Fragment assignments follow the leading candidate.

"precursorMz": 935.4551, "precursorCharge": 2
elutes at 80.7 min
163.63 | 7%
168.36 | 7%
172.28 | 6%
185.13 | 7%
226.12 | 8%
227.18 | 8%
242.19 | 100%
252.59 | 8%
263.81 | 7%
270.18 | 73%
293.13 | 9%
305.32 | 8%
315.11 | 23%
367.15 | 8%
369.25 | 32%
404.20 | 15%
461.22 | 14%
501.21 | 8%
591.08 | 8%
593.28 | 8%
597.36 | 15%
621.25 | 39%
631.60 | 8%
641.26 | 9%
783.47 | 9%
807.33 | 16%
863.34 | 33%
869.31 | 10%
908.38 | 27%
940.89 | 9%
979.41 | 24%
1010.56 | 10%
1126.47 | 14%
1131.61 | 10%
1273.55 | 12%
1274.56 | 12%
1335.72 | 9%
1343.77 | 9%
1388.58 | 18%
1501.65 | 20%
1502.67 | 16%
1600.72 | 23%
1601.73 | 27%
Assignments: 404.20 = y3+ | 461.22 = y4+ | 621.25 = y5+ | 807.33 = y6+ | 908.38 = y7+ | 979.41 = y8+ | 1126.47 = y9+ | 1273.55 = y10+ | 1388.58 = y11+ | 1501.65 = y12+ | 1600.72 = y13+ | 270.18 = b2+ | 369.25 = b3+ | 597.36 = b5+ | 242.19 = a2+ | 315.11 = internal C[Carbamidomethyl]GP | 1274.56 = y10+ M+1 | 1601.73 = y13+ M+1
Candidate: [Carbamidomethyl]-LVVLDFFATWC[Carbamidomethyl]GPC[Carbamidomethyl]K
Estimated probability: 0.70

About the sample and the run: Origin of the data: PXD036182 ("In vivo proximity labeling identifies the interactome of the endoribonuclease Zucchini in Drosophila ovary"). The sample comes from Drosophila melanogaster. Sample conditions: material: ovary; extract: streptavidin-enriched biotinylated peptides. Digested with trypsin. Fragmentation: HCD; instrument: Orbitrap Eclipse.